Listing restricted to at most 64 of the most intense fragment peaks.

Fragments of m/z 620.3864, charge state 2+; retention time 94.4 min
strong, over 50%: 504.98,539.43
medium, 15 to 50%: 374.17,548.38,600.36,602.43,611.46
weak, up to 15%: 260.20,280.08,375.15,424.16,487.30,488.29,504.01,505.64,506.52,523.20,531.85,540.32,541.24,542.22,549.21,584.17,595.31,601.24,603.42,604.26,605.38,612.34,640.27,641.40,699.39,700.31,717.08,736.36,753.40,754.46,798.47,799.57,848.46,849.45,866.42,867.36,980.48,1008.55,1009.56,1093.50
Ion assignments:
* 374.17 = y3
* 487.30 = y4
* 600.36 = y5
* 699.39 = y6
* 798.47 = y7
* 1008.55 = y9
* 504.98 = y9^2
* 548.38 = y10^2
* 541.24 = b6
* 640.27 = b7
* 753.40 = b8
* 866.42 = b9
* 980.48 = b10
* 539.43 = y10-H2O^2
* 424.16 = b5-H2O
* 523.20 = b6-H2O
* 848.46 = b9-H2O
* 611.46 = parent-H2O^2
* 375.15 = y3+i
* 488.29 = y4+i
* 542.22 = b6+i
* 601.24 = y5+i
* 641.40 = b7+i
* 700.31 = y6+i
* 754.46 = b8+i
* 799.57 = y7+i
* 867.36 = b9+i
* 1009.56 = y9+i
Sequences that fit:
* GSSPIVVLLNLK (high)
Monoisotopic mass: 1238.7598 Da
Explained intensity: 84%
Backbone bonds with an ion: 8 of 11
From protein: Uncharacterized protein (PIBRA_LOCUS13185, A0A9P0TSA3)
Location: 23-34
Residues the ladder does not order: G1-S2, P4-I5, L11-K12

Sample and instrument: Organism of origin: Pieris rapae rapae. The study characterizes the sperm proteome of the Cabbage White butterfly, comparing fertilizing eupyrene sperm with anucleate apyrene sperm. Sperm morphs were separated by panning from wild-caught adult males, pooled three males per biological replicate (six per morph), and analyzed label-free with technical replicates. The protease used was trypsin. Acquisition details: instrument Orbitrap Fusion Lumos, fragmentation CID. Fragment tolerance: 0.5 m/z.